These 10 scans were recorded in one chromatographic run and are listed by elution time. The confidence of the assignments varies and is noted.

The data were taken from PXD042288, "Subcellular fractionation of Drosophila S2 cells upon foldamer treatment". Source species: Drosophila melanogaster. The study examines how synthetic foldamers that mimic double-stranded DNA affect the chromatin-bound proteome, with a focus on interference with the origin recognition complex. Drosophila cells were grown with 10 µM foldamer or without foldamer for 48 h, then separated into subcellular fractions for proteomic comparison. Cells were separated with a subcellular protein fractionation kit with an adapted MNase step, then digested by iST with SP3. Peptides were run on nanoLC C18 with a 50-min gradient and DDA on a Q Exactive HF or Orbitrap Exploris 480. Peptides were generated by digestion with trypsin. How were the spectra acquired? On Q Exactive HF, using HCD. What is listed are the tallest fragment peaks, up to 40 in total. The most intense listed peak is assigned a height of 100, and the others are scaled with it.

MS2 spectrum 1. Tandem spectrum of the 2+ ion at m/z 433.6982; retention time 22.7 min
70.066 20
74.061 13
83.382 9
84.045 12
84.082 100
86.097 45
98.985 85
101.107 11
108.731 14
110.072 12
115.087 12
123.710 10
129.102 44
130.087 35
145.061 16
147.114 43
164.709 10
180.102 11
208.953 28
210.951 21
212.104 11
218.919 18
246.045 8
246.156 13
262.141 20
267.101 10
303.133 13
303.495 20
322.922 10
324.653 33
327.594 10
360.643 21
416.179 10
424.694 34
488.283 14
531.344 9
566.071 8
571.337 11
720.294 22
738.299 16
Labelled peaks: 84.045 is Imm-E-H2O, 84.082 is Imm-K-NH3, 101.107 is a_1, 129.102 is y_1-H2O, 130.087 is y_1-NH3, 147.114 is y_1, 262.141 is y_2, 303.133 is b_5++, 360.643 is b_6++, 424.694 is parent-H2O++, 720.294 is b_6, 738.299 is y_6
What it could be: {"KSEEMDK": "outside chance"}

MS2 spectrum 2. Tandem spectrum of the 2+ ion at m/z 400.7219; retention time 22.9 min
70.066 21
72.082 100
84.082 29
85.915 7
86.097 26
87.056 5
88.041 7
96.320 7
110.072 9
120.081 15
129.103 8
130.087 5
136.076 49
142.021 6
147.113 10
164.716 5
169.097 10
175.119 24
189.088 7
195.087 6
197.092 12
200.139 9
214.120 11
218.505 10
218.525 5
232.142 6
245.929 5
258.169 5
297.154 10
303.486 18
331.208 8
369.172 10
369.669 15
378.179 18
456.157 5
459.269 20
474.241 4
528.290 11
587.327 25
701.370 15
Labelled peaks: 72.082 is Imm-V, 86.097 is Imm-L/I, 87.056 is Imm-N, 175.119 is y_1, 197.092 is b_2-NH3, 214.120 is b_2, 459.269 is y_4, 587.327 is y_6, 701.370 is y_7
What it could be: {"VNGANGIR": "favoured"}

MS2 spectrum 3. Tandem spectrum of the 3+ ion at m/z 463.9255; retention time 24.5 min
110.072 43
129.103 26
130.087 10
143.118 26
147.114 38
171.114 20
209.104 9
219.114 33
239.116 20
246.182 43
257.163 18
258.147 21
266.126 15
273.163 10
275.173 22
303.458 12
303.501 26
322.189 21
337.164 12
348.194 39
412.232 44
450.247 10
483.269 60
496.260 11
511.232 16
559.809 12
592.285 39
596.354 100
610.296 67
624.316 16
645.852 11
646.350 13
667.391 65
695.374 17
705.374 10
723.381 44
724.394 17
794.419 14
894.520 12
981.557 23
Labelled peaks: -
What it could be: no confident match

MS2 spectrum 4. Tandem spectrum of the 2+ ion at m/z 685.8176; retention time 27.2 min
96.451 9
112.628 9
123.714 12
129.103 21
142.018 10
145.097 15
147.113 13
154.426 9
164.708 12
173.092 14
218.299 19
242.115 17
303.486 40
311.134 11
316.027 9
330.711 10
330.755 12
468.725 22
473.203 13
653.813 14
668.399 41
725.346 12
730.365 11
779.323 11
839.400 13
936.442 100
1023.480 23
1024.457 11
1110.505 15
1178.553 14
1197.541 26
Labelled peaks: -
What it could be: no confident match

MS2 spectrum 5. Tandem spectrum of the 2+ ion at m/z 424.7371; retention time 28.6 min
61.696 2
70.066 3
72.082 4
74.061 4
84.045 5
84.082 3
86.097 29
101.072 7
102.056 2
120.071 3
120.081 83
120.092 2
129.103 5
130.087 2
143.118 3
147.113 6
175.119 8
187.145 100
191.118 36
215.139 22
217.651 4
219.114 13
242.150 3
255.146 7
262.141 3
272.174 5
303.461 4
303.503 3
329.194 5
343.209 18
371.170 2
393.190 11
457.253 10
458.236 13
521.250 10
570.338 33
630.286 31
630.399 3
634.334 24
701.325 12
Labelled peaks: 74.061 is a_1, 84.045 is Imm-Q-NH3, 86.097 is Imm-L/I, 101.072 is Imm-Q, 175.119 is y_1, 187.145 is a_2, 215.139 is b_2, 329.194 is y_3-CH4SO, 393.190 is y_3, 457.253 is y_4-CH4SO, 521.250 is y_4, 570.338 is y_5-CH4SO, 634.334 is y_5
What it could be: {"TILQAM[+15.9949]R": "uncertain"}

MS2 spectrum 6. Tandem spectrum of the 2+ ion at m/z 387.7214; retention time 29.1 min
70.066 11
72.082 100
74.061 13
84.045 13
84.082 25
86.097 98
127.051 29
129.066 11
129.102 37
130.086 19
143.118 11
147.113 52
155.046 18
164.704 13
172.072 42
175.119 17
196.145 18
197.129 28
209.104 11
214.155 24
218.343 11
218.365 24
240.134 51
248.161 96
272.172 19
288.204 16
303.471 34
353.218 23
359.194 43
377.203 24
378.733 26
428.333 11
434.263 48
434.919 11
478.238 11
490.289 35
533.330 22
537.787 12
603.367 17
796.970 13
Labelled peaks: 74.061 is Imm-T, 84.045 is Imm-E-H2O, 84.082 is Imm-K-NH3, 86.097 is Imm-L/I, 129.102 is y_1-H2O, 130.086 is y_1-NH3, 147.113 is y_1, 155.046 is b_2-NH3, 172.072 is b_2, 248.161 is y_2, 359.194 is y_3-H2O, 377.203 is y_3, 490.289 is y_4, 603.367 is y_5
What it could be: {"GNILETK": "probable"}

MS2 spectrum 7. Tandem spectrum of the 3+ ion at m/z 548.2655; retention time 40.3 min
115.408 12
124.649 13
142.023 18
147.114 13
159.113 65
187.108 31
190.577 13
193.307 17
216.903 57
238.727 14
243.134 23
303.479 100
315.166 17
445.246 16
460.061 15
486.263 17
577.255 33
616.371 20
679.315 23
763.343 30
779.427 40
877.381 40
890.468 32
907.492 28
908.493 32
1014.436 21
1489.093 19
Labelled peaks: -
What it could be: unidentified

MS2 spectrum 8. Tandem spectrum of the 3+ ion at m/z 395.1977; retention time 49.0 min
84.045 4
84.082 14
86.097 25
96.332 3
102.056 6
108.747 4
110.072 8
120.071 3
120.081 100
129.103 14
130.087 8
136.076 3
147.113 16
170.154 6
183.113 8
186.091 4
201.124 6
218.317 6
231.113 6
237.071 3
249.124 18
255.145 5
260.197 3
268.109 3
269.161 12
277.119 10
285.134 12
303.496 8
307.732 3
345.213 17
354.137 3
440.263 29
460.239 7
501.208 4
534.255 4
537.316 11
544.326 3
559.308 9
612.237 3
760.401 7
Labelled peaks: 84.045 is Imm-E-H2O, 84.082 is Imm-K-NH3, 86.097 is Imm-L/I, 102.056 is Imm-E, 110.072 is Imm-H, 120.081 is Imm-F, 129.103 is y_1-H2O, 130.087 is y_1-NH3, 147.113 is y_1, 249.124 is a_2, 260.197 is y_2, 277.119 is b_2, 285.134 is int. HF, 501.208 is int. FTDH, 544.326 is y_4, 760.401 is y_6
What it could be: {"FEFTDHFLK": "probable"}

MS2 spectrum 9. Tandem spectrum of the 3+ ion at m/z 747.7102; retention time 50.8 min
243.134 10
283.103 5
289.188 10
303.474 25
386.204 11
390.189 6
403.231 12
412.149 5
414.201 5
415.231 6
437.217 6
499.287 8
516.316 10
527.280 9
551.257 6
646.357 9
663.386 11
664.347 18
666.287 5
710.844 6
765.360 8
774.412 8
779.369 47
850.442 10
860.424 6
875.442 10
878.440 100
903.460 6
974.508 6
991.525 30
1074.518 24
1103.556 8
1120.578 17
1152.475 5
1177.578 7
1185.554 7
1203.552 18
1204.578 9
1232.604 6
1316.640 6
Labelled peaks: -
What it could be: none found

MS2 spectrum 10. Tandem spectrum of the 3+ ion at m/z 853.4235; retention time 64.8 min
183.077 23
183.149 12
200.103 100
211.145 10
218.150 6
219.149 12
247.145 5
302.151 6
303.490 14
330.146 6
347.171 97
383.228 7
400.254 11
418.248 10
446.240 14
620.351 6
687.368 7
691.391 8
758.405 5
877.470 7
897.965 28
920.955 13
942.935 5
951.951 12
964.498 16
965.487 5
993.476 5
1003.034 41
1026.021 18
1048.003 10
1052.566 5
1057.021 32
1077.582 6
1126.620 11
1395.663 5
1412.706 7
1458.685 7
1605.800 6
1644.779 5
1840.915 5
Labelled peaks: -
What it could be: no confident match